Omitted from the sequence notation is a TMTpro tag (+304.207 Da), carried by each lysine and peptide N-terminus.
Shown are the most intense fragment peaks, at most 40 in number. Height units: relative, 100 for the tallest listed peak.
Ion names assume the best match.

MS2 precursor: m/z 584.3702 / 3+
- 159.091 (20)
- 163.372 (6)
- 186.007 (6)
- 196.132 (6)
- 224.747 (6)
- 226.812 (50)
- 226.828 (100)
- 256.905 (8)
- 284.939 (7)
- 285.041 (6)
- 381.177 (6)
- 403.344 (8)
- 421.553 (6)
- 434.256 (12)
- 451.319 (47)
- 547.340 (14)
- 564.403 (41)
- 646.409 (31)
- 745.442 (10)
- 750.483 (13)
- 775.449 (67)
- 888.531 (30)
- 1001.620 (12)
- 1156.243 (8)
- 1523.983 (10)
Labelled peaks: 451.319 is y1 +K | 564.403 is y2 +L | 750.483 is y3 +W | 434.256 is b1 +E | 547.340 is b2 +L | 646.409 is b3 +V | 775.449 is b4 +E | 888.531 is b5 +L | 1001.620 is b6 +L | 159.091 is immonium W
ID: ELVELLWLK, 99%
Modified residues: only the fixed ones
Formula: C72[13C]14H141N13[15N]4O20
Calculated monoisotopic mass: 1750.0890 Da
Precursor mass error: -0.1 ppm
Observed mass: 1750.089 Da
Order taken from the database: none

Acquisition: Proteolytic enzyme: trypsin. The data come from Orbitrap Fusion Lumos.